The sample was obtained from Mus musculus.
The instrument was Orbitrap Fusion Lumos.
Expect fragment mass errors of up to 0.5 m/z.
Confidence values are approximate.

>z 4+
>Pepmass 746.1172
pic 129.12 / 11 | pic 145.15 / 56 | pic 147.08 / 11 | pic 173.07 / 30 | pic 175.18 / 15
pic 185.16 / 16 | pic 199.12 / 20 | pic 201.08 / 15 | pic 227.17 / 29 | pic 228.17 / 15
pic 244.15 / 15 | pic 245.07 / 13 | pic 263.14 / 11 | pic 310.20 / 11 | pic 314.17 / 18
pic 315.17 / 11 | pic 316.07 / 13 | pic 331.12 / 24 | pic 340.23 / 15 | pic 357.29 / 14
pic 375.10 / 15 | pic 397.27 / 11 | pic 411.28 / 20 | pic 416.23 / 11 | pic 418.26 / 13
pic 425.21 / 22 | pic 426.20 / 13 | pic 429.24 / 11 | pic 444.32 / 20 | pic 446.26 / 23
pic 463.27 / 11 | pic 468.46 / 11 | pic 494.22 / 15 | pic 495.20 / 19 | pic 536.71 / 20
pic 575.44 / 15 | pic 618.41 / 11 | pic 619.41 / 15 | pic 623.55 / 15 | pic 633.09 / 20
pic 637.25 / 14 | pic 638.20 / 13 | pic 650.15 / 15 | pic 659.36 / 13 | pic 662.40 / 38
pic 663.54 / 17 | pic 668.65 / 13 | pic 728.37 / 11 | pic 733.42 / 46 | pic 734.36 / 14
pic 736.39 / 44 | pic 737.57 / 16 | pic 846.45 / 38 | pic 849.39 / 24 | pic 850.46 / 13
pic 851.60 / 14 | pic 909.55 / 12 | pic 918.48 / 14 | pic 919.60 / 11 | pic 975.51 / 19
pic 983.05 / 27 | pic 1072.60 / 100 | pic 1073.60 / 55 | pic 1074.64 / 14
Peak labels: y1 +R 175.18 | y4 +ALS 446.26 | y5 +E 575.44 | y6 +S 662.40 | y7 +A 733.42 | y8 +I 846.45 | y9 +E 975.51 | y10 +P 1072.60 | b3 +TRS(ph) 425.21 | b5 +PD 637.25 | b6 +V 736.39 | b7 +I 849.39 | y2-H2O 244.15 | y3-H2O 357.29 | y4-NH3 429.24 | b8-H2O 918.48 | b9-H3PO4^2 463.27 | b15-H3PO4^2 728.37 | a3 397.27 | a4 494.22 | y6 iso1 663.54 | y7 iso1 734.36 | b6 iso1 737.57 | y10 iso1 1073.60
Peptide: TRS(ph)PDVISSASTALSQDIPEIASEALSR
Confidence: very likely
Alternatives: T(ph)RSPDVISSASTALSQDIPEIASEALSR (long shot)
Localization is not certain.
Protein's organism: Mus musculus; Order not fixed by the main ion series: T1-S3, P4-D5, S8-I18, A25-S27